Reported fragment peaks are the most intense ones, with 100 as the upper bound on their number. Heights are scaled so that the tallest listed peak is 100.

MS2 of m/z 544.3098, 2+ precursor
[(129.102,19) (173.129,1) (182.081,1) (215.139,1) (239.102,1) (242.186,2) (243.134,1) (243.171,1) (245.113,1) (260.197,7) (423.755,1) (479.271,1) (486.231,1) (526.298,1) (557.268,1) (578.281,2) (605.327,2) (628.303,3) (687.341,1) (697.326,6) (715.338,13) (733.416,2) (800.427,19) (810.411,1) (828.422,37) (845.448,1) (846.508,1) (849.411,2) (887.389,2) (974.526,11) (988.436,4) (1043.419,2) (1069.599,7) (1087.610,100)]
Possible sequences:
1. REAEAASIKI (99%)
Chemical formula: C46H82N14O16 | Error: +1.6 ppm | Share of listed intensity explained: 74% | Bond coverage: 5 of 9 | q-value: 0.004 | Protein: Vinculin (VCL, P18206) | Position in protein: 1107-1116 | Species: Homo sapiens | Stretches of unproven order: R1-E4, K9-I10
Fragment annotation:
- y2+ +KI, 260.197
- b4+, 486.231
- b5+ +A, 557.268
- b6+ +A, 628.303
- b7+ +S, 715.338
- b8+ +I, 828.422
- y2-H2O+, 242.186
- y2-NH3+, 243.171
- b7-H2O+, 697.326
- b8-H2O+, 810.411
- a7+, 687.341
- a8+, 800.427
- parent+, 1087.610

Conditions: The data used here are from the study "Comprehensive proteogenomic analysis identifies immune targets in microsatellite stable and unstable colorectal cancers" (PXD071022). In terms of species, the sample is from Homo sapiens. The samples were not digested with a protease. The instrument used was Orbitrap Ascend.